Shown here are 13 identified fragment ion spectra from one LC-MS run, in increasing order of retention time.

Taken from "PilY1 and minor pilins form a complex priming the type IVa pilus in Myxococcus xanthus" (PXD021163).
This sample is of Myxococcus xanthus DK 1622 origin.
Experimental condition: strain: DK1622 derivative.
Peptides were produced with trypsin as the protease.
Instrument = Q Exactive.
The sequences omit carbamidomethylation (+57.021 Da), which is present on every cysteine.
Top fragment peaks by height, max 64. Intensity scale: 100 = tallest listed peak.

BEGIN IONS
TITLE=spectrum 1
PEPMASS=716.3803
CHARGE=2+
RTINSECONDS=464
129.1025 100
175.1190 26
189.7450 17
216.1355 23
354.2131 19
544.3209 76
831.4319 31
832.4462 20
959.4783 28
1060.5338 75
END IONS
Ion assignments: 175.1190 = y_1 +R | 831.4319 = y_9 | 959.4783 = y_10 +Q | 1060.5338 = y_11 +T | 354.2131 = b_4-18 | 129.1025 = a_2 | 216.1355 = a_3
Proposed sequence: VGSKTQGTVSPSGAR
Certainty: good
Close rivals: none in contention
Formula: C58H102N20O22; Calculated mass: 1430.7478 Da; Bonds covered: 4 of 14; Neutral mass: 1430.746 Da

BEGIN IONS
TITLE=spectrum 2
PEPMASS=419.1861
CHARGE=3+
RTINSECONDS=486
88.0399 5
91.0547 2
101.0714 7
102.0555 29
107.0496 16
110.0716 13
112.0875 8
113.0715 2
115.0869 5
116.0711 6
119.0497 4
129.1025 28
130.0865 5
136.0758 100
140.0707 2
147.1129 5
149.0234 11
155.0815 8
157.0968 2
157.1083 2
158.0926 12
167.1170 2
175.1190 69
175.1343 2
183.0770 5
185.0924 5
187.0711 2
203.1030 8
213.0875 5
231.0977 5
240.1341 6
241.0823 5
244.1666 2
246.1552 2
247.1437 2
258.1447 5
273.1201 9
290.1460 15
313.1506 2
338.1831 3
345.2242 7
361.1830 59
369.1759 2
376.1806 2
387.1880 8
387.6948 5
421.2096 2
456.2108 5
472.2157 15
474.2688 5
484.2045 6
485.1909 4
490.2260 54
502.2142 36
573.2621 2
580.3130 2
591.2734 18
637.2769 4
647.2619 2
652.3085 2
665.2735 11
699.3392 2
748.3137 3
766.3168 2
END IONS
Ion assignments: 175.1190 = y_1 +R | 290.1460 = y_2 +D | 361.1830 = y_3 +A | 490.2260 = y_4 +E | 591.2734 = y_5 +T | 258.1447 = b_2 +KE | 387.1880 = b_3 +E | 502.2142 = b_4 +D | 665.2735 = b_5 +Y | 157.1083 = y_1-18 | 158.0926 = y_1-17 | 273.1201 = y_2-17 | 472.2157 = y_4-18 | 573.2621 = y_5-18 | 240.1341 = b_2-18 | 369.1759 = b_3-18 | 185.0924 = b_3-18^2+ | 484.2045 = b_4-18 | 485.1909 = b_4-17 | 647.2619 = b_5-18 | 748.3137 = b_6-18 | 187.0711 = internal AD | 203.1030 = internal TE-28 | 213.0875 = internal TE-18 | 231.0977 = internal TE | 88.0399 = imm(D) | 102.0555 = imm(E) | 112.0875 = imm(R-17) | 136.0758 = imm(Y)
Proposed sequence: KEEDYTEADR
Certainty: firm
Close rivals: none in contention
Formula: C51H78N14O23; Calculated mass: 1254.5364 Da; Bonds covered: 8 of 9; Neutral mass: 1254.536 Da

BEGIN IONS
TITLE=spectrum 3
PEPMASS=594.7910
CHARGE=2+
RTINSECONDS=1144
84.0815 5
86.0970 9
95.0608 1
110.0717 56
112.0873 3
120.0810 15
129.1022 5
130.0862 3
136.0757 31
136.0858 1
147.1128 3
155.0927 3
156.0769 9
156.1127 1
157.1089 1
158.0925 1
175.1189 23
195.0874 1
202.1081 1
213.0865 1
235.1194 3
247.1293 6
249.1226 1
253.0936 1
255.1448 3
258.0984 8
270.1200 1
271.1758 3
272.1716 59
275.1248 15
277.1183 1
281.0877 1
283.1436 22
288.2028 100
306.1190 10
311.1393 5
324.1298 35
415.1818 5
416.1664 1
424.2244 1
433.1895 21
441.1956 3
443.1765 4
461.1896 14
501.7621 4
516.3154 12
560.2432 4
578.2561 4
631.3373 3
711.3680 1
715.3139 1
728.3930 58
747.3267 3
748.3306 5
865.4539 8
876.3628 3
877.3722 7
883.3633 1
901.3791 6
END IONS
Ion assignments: 175.1189 = y_1 +R | 288.2028 = y_2 +I | 516.3154 = y_4 +ID | 631.3373 = y_5 +D | 728.3930 = y_6 +P | 865.4539 = y_7 +H | 501.7621 = y_8^2+ +H | 324.1298 = b_3 +ADH | 461.1896 = b_4 +H | 901.3791 = b_8 | 157.1089 = y_1-18 | 158.0925 = y_1-17 | 271.1758 = y_2-17 | 711.3680 = y_6-17 | 424.2244 = y_7-18^2+ | 306.1190 = b_3-18 | 443.1765 = b_4-18 | 883.3633 = b_8-18 | 213.0865 = internal PD | 235.1194 = internal HP | 247.1293 = internal HH-28 | 253.0936 = internal DH | 275.1248 = internal HH | 441.1956 = internal PDID | 86.0970 = imm(L/I) | 110.0717 = imm(H) | 112.0873 = imm(R-17)
Proposed sequence: ADHHPDIDIR
Certainty: firm
Close rivals: none in contention
Formula: C50H77N17O17; Calculated mass: 1187.5683 Da; Bonds covered: 7 of 9; Neutral mass: 1187.567 Da

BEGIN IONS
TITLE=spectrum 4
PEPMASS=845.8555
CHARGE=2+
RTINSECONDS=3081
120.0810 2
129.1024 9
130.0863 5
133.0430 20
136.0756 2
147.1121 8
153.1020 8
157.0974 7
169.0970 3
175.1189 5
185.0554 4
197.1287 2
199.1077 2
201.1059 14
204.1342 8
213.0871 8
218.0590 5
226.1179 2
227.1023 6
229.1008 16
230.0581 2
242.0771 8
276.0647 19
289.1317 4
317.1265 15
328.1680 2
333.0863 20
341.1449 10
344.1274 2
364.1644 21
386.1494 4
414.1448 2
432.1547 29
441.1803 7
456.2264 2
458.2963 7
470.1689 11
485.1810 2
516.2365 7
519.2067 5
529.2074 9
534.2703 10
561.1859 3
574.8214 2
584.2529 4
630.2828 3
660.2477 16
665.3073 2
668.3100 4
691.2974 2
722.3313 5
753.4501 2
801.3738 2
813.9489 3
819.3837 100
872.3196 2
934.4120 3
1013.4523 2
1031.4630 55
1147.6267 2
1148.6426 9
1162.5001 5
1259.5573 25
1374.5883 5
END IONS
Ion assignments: 147.1121 = y_1 +K | 204.1342 = y_2 +G | 364.1644 = y_3 +C | 534.2703 = y_5 +GI | 665.3073 = y_6 +M | 722.3313 = y_7 +G | 819.3837 = y_8 +P | 934.4120 = y_9 +D | 1031.4630 = y_10 +P | 516.2365 = y_10^2+ | 1162.5001 = y_11 +M | 1259.5573 = y_12 +P | 630.2828 = y_12^2+ | 1374.5883 = y_13 +D | 157.0974 = b_2 +VG | 317.1265 = b_3 +C | 432.1547 = b_4 +D | 529.2074 = b_5 +P | 660.2477 = b_6 +M | 872.3196 = b_8 +PD | 130.0863 = y_1-17 | 1013.4523 = y_10-18 | 414.1448 = b_4-18 | 129.1024 = a_2 | 289.1317 = a_3 | 201.1059 = internal PM-28 | 213.0871 = internal DP | 218.0590 = internal GC | 229.1008 = internal PM | 276.0647 = internal CD | 333.0863 = internal GCD | 344.1274 = internal DPM | 441.1803 = internal DPMP | 456.2264 = internal PGMGI | 133.0430 = imm(C(cam))
Proposed sequence: VGCDPMPDPGMGICGK
Certainty: firm
Close rivals: none in contention
Formula: C68H111N19O23S4; Calculated mass: 1689.6983 Da; Bonds covered: 13 of 15; Neutral mass: 1689.696 Da

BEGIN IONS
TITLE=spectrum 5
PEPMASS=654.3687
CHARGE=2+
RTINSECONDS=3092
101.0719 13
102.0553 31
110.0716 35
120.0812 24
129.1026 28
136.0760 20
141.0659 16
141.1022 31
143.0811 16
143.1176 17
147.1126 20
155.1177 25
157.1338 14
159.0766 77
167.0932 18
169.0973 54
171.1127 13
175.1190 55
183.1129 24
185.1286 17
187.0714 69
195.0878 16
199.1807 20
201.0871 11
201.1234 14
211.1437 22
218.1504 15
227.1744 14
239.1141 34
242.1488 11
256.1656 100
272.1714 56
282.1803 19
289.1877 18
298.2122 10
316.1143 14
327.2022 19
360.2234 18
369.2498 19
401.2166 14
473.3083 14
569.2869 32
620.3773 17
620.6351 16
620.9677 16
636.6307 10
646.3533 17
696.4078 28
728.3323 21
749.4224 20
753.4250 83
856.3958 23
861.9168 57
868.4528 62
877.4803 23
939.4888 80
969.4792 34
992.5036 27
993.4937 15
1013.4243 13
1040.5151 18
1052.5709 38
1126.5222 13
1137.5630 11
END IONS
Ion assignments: 175.1190 = y_1 +R | 272.1714 = y_2 +P | 401.2166 = y_3 +E | 696.4078 = y_6 +PVV | 753.4250 = y_7 +G | 868.4528 = y_8 +D | 939.4888 = y_9 +A | 1052.5709 = y_10 +L | 143.0811 = b_2 +AA | 256.1656 = b_3 +I | 369.2498 = b_4 +L | 298.2122 = internal AIL | 102.0553 = imm(E)
Proposed sequence: AAILADGPVVEPR
Certainty: firm
Close rivals: none in contention
Formula: C58H98N16O18; Calculated mass: 1306.7245 Da; Bonds covered: 9 of 12; Neutral mass: 1306.723 Da

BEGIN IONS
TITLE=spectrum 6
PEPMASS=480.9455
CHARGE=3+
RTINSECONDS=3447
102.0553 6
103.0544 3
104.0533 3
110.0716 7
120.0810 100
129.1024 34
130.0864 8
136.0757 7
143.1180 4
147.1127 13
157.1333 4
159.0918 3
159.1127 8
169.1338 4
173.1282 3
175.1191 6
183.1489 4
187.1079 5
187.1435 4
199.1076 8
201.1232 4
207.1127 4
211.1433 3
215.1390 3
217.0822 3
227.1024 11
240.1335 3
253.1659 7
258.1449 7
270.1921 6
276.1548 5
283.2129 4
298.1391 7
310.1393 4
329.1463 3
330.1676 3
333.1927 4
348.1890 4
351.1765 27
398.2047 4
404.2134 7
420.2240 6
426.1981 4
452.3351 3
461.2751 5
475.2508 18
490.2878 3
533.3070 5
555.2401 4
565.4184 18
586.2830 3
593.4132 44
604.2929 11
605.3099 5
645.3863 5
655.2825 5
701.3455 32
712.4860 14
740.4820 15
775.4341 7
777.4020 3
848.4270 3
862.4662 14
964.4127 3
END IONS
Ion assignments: 147.1127 = y_1 +K | 276.1548 = y_2 +E | 404.2134 = y_4 +GA | 475.2508 = y_5 +A | 604.2929 = y_6 +E | 701.3455 = y_7 +P | 351.1765 = y_7^2+ | 270.1921 = b_2 +LR | 593.4132 = b_5 +PLL | 740.4820 = b_6 +F | 129.1024 = y_1-18 | 130.0864 = y_1-17 | 258.1449 = y_2-18 | 330.1676 = y_3-17 | 586.2830 = y_6-18 | 253.1659 = b_2-17 | 175.1191 = b_3-18^2+ | 565.4184 = a_5 | 712.4860 = a_6 | 183.1489 = internal PL-28 | 199.1076 = internal PE-28 | 211.1433 = internal PL | 227.1024 = internal PE | 298.1391 = internal PEA | 329.1463 = internal EAGA | 426.1981 = internal PEAGA | 555.2401 = internal PEAGAE | 102.0553 = imm(E) | 120.0810 = imm(F)
Proposed sequence: LRPLLFPEAGAEK
Certainty: firm
Close rivals: none in contention
Formula: C67H109N17O18; Calculated mass: 1439.8136 Da; Bonds covered: 8 of 12; Neutral mass: 1439.815 Da
Likely co-fragmented peptide: VSELLSWK (2+, m/z 481.27): 187.1079 = b_2 | 333.1927 = y_2 | 420.2240 = y_3 | 533.3070 = y_4 | 775.4341 = y_6 | 862.4662 = y_7

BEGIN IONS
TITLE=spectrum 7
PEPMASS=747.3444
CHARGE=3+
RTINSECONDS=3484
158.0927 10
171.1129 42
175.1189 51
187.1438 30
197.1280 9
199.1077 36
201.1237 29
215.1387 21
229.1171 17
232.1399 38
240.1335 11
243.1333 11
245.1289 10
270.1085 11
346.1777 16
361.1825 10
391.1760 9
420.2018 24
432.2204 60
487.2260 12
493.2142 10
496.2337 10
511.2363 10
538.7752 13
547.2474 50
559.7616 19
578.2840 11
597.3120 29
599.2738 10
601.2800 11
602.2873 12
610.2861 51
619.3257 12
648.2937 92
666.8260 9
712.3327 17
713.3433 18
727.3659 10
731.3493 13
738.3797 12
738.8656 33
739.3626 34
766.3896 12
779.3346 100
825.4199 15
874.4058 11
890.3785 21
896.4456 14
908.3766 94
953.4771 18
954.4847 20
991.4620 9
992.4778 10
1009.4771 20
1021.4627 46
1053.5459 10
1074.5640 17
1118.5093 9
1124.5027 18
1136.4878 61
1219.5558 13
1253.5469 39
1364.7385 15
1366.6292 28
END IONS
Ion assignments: 175.1189 = y_1 +R | 232.1399 = y_2 +G | 361.1825 = y_3 +E | 432.2204 = y_4 +A | 547.2474 = y_5 +D | 648.2937 = y_6 +T | 779.3346 = y_7 +M | 908.3766 = y_8 +E | 1021.4627 = y_9 +I | 511.2363 = y_9^2+ | 1136.4878 = y_10 +D | 874.4058 = y_16^2+ | 199.1077 = b_2 +TP | 346.1777 = b_3 +F | 493.2142 = b_4 +M[+15.9949] | 991.4620 = b_9 | 496.2337 = b_9^2+ | 1219.5558 = b_11 +ID | 610.2861 = b_11^2+ | 666.8260 = b_12^2+ +I | 731.3493 = b_13^2+ +E | 158.0927 = y_1-17 | 487.2260 = b_9-18^2+ | 601.2800 = b_11-18^2+ | 171.1129 = a_2 | 187.1438 = internal TI-28 | 197.1280 = internal TI-18 | 201.1237 = internal ID-28 | 215.1387 = internal TI | 229.1171 = internal ID | 243.1333 = internal IE | 245.1289 = internal PF | 270.1085 = internal PGD
Proposed sequence: TPFM[+15.9949]KPGDTIDIEMTDAEGR
Certainty: firm
Close rivals: none in contention
Formula: C94H150N24O35S2; Calculated mass: 2239.0137 Da; Bonds covered: 14 of 19; Neutral mass: 2239.011 Da
Likely co-fragmented peptide: KQGWFVKPTLVQLDSPTHR (3+, m/z 746.41): 597.3120 = y_5 | 712.3327 = y_6 | 825.4199 = y_7 | 953.4771 = y_8

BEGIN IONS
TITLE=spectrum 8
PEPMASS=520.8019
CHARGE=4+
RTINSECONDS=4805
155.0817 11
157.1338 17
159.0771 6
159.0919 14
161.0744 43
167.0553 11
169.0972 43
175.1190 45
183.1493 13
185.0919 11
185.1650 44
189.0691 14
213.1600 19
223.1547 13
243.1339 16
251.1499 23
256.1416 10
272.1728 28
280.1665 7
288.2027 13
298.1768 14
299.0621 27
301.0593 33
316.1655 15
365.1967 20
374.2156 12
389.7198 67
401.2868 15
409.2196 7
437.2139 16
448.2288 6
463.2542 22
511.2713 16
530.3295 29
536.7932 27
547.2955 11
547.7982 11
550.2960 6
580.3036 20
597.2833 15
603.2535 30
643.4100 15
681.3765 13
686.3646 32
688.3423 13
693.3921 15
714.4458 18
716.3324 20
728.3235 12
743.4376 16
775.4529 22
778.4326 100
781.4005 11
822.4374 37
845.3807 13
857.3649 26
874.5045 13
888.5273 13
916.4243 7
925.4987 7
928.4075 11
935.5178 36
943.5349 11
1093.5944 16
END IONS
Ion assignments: 175.1190 = y_1 +R | 374.2156 = y_3 +AQ | 511.2713 = y_4 +H | 256.1416 = y_4^2+ | 681.3765 = y_6 +GL | 778.4326 = y_7 +P | 389.7198 = y_7^2+ | 925.4987 = y_8 +F | 463.2542 = y_8^2+ | 1093.5944 = y_10 +PA | 547.2955 = y_10^2+ | 365.1967 = y_10^3+ | 213.1600 = b_2 +VL | 874.5045 = b_8 | 280.1665 = b_5-18^2+ | 185.1650 = a_2 | 298.1768 = internal PSL | 316.1655 = internal PAF | 547.7982 = y_10^2+ M+1
Proposed sequence: VLNIHPSLLPAFPGLHAQR
Certainty: firm
Close rivals: none in contention
Formula: C97H154N28O23; Calculated mass: 2079.1742 Da; Bonds covered: 9 of 18; Neutral mass: 2079.178 Da
Likely co-fragmented peptide: RMEEGLEALELLR (3+, m/z 520.28): 288.2027 = y_2 | 401.2868 = y_3 | 530.3295 = y_4 | 603.2535 = b_5 | 643.4100 = y_5 | 845.3807 = b_7 | 916.4243 = b_8

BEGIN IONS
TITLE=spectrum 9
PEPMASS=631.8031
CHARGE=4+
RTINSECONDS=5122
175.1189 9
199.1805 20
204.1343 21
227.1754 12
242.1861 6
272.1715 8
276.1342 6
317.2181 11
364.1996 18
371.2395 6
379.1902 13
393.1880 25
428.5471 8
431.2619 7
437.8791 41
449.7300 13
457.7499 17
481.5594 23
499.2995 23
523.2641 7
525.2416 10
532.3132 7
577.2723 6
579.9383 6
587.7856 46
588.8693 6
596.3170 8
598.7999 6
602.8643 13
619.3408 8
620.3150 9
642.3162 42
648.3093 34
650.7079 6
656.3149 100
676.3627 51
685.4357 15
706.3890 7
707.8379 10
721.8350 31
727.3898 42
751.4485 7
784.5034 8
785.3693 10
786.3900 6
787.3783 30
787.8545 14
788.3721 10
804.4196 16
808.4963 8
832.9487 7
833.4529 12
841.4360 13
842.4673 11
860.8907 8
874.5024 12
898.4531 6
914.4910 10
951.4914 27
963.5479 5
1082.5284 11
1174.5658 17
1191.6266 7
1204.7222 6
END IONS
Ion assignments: 204.1343 = y_2 +GK | 317.2181 = y_3 +L | 431.2619 = y_4 +N | 532.3132 = y_5 +T | 619.3408 = y_6 +S | 676.3627 = y_7 +G | 804.4196 = y_8 +Q | 951.4914 = y_9 +F | 1082.5284 = y_10 +M | 577.2723 = b_5 | 648.3093 = b_6 +A | 785.3693 = b_7 +H | 393.1880 = b_7^2+ | 898.4531 = b_8 +L | 449.7300 = b_8^2+ | 523.2641 = b_9^2+ +F | 1174.5658 = b_10 +E | 587.7856 = b_10^2+ | 656.3149 = b_11^2+ +H | 437.8791 = b_11^3+ | 721.8350 = b_12^2+ +M | 481.5594 = b_12^3+ | 525.2416 = b_13^3+ +M | 860.8907 = b_14^2+ +F | 620.3150 = a_6 | 276.1342 = internal FQ
Proposed sequence: DRTGFAHLFEHMMFQGSTNLGK
Certainty: firm
Close rivals: none in contention
Formula: C111H166N32O32S2; Calculated mass: 2523.1787 Da; Bonds covered: 16 of 21; Neutral mass: 2523.183 Da

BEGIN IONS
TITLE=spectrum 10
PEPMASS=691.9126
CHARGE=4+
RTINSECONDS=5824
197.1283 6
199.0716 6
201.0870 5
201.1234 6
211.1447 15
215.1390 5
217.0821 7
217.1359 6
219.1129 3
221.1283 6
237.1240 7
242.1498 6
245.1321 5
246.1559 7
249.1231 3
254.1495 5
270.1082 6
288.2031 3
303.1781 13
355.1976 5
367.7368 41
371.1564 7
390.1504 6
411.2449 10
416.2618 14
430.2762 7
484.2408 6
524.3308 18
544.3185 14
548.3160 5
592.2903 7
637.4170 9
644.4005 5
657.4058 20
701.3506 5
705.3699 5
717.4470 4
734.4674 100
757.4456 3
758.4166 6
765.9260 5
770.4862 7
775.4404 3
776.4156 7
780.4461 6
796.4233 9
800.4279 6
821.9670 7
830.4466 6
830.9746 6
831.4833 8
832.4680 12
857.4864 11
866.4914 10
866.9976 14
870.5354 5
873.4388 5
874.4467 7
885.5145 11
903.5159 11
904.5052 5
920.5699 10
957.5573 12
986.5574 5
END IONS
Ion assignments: 411.2449 = y_3 +HVR | 524.3308 = y_4 +I | 637.4170 = y_5 +I | 734.4674 = y_6 +P | 367.7368 = y_6^2+ | 920.5699 = y_8 +SV | 211.1447 = b_2 +IP | 780.4461 = b_14^2+ | 830.9746 = b_15^2+ +T | 866.4914 = b_16^2+ +A | 717.4470 = y_6-17 | 832.4680 = y_15-18^2+ | 821.9670 = b_15-18^2+ | 857.4864 = b_16-18^2+ | 957.5573 = b_18-18^2+ | 197.1283 = internal VP | 201.1234 = internal LS | 215.1390 = internal TL | 221.1283 = internal FT-28 | 242.1498 = internal IQ | 249.1231 = internal FT | 831.4833 = b_15^2+ M+1 | 866.9976 = b_16^2+ M+1
Proposed sequence: IPIQHVGKPLDFTLTALSVPIIHVR
Certainty: good
Close rivals: none in contention
Formula: C130H214N34O32; Calculated mass: 2763.6163 Da; Bonds covered: 9 of 24; Neutral mass: 2763.621 Da

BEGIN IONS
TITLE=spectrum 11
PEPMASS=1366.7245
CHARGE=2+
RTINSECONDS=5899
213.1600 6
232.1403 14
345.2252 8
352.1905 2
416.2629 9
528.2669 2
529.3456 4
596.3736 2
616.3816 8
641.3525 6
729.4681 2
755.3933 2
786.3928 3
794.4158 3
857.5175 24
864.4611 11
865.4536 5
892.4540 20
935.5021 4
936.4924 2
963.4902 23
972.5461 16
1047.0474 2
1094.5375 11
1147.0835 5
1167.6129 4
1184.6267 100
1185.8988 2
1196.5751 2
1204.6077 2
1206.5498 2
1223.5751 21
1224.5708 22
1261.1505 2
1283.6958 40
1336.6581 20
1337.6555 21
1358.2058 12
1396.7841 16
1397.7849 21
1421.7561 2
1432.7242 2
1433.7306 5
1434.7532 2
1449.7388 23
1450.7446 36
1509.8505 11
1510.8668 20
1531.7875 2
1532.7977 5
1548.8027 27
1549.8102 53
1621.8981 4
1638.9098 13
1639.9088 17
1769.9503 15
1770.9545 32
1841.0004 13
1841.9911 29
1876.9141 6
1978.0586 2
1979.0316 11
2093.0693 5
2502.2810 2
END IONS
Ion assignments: 232.1403 = y_2 +GR | 345.2252 = y_3 +I | 416.2629 = y_4 +A | 529.3456 = y_5 +L | 616.3816 = y_6 +S | 729.4681 = y_7 +L | 857.5175 = y_8 +Q | 972.5461 = y_9 +D | 1184.6267 = y_11 +PD | 1283.6958 = y_12 +V | 1396.7841 = y_13 +I | 1509.8505 = y_14 +L | 1638.9098 = y_15 +E | 1769.9503 = y_16 +M | 1841.0004 = y_17 +A | 1978.0586 = y_18 +H | 213.1600 = b_2 +VI | 641.3525 = b_6 | 755.3933 = b_7 +N | 892.4540 = b_8 +H | 963.4902 = b_9 +A | 1094.5375 = b_10 +M | 1223.5751 = b_11 +E | 1336.6581 = b_12 +L | 1449.7388 = b_13 +I | 1548.8027 = b_14 +V | 1167.6129 = y_11-17 | 1621.8981 = y_15-17 | 2502.2810 = y_23-18 | 1206.5498 = b_11-17 | 1432.7242 = b_13-17 | 1531.7875 = b_14-17 | 864.4611 = a_8 | 935.5021 = a_9 | 1421.7561 = a_13 | 1358.2058 = precursor-17^2+ | 1224.5708 = b_11 M+1 | 1337.6555 = b_12 M+1 | 1397.7849 = y_13 M+1 | 1450.7446 = b_13 M+1 | 1639.9088 = y_15 M+1 | 1841.9911 = y_17 M+1
Proposed sequence: VIIDEANHAMELIVPDDQLSLAIGR
Certainty: firm
Close rivals: none in contention
Formula: C119H198N32O39S; Calculated mass: 2731.4215 Da; Bonds covered: 18 of 24; Neutral mass: 2731.434 Da

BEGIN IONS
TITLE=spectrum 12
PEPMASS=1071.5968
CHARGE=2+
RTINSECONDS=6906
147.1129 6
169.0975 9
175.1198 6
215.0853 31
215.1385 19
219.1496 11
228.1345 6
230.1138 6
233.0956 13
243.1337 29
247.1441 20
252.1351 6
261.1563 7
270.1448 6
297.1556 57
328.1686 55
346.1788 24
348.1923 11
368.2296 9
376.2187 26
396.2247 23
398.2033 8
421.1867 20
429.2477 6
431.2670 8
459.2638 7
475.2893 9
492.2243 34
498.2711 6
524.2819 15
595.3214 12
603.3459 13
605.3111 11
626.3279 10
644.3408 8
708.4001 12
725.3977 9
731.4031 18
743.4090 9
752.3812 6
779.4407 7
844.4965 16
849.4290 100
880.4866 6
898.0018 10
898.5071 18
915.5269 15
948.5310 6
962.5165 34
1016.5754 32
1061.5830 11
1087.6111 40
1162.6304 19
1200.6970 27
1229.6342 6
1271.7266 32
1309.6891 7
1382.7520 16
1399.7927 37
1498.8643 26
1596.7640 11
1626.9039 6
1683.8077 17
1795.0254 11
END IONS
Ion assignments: 147.1129 = y_1 +K | 376.2187 = y_3 +TQ | 475.2893 = y_4 +V | 603.3459 = y_5 +Q | 731.4031 = y_6 +Q | 844.4965 = y_7 +L | 915.5269 = y_8 +A | 1016.5754 = y_9 +T | 1087.6111 = y_10 +A | 1200.6970 = y_11 +L | 1271.7266 = y_12 +A | 1399.7927 = y_13 +Q | 1498.8643 = y_14 +V | 898.0018 = y_17^2+ +PAQ | 948.5310 = y_18^2+ +T | 247.1441 = b_2 +VF | 348.1923 = b_3 +T | 644.3408 = b_6 +PAQ | 743.4090 = b_7 +V | 898.5071 = y_8-17 | 498.2711 = b_5-18 | 626.3279 = b_6-18 | 725.3977 = b_7-18 | 219.1496 = a_2 | 169.0975 = internal PA | 228.1345 = internal QV | 230.1138 = internal TQ | 252.1351 = internal TPA-18 | 270.1448 = internal TPA | 297.1556 = internal PAQ | 396.2247 = internal PAQV | 398.2033 = internal TPAQ | 524.2819 = internal PAQVQ | 595.3214 = internal PAQVQA
Proposed sequence: VFTPAQVQALATALQQVTQK
Certainty: firm
Close rivals: none in contention
Formula: C96H160N26O29; Calculated mass: 2141.1845 Da; Bonds covered: 15 of 19; Neutral mass: 2141.179 Da
Likely co-fragmented peptide: MTLLSGDDFTVLPFIACGGK (2+, m/z 1071.53): 233.0956 = b_2 | 261.1563 = y_3 | 346.1788 = b_3 | 421.1867 = y_4 | 459.2638 = b_4 | 492.2243 = y_5 | 605.3111 = y_6 | 752.3812 = y_7 | 849.4290 = y_8 | 962.5165 = y_9 | 1061.5830 = y_10 | 1162.6304 = y_11 | 1596.7640 = y_15 | 1683.8077 = y_16

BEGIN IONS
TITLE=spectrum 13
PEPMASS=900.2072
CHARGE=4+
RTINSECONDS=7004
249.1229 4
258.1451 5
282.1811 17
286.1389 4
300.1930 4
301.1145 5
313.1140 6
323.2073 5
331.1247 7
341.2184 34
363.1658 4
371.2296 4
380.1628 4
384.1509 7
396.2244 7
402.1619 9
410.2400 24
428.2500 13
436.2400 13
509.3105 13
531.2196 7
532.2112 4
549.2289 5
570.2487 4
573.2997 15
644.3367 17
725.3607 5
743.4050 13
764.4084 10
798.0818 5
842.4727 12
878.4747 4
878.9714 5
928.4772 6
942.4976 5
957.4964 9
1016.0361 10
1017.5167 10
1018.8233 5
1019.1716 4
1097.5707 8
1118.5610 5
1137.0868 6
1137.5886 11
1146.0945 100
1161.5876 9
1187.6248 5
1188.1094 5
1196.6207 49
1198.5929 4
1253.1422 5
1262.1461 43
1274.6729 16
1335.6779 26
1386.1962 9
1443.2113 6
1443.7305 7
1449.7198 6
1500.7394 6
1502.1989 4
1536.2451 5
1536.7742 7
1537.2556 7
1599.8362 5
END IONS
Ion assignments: 436.2400 = y_4 | 573.2997 = y_5 +H | 644.3367 = y_6 +A | 743.4050 = y_7 +V | 842.4727 = y_8 +V | 957.4964 = y_9 +D | 1161.5876 = y_11 +GF | 1274.6729 = y_12 +L | 1599.8362 = y_15 +PLD | 878.4747 = y_16^2+ +R | 942.4976 = y_17^2+ +Q | 1016.0361 = y_18^2+ +F | 1097.5707 = y_19^2+ +Y | 1146.0945 = y_20^2+ +P | 1196.6207 = y_21^2+ +T | 798.0818 = y_21^3+ | 1262.1461 = y_22^2+ +M | 1335.6779 = y_23^2+ +F | 1386.1962 = y_24^2+ +T | 1443.2113 = y_25^2+ +N | 1500.7394 = y_26^2+ +D | 1536.2451 = y_27^2+ +A | 341.2184 = b_3 +NIL | 428.2500 = b_4 +S | 928.4772 = b_9 | 1137.0868 = y_20-18^2+ | 1137.5886 = y_20-17^2+ | 1187.6248 = y_21-18^2+ | 1188.1094 = y_21-17^2+ | 1253.1422 = y_22-18^2+ | 323.2073 = b_3-18 | 410.2400 = b_4-18 | 509.3105 = b_5-18 | 249.1229 = internal TF | 258.1451 = internal SVA | 282.1811 = internal LSV-18 | 286.1389 = internal VAD | 300.1930 = internal LSV | 301.1145 = internal ADN | 313.1140 = internal DNT-18 | 331.1247 = internal DNT | 363.1658 = internal NTF | 371.2296 = internal LSVA | 380.1628 = internal TFM | 402.1619 = internal ADNT | 878.9714 = y_16^2+ M+1
Proposed sequence: NILSVADNTFMTPYFQRPLDLGFDVVAHSTTK
Certainty: firm
Close rivals: none in contention
Formula: C163H249N41O49S; Calculated mass: 3596.7974 Da; Bonds covered: 23 of 31; Neutral mass: 3596.800 Da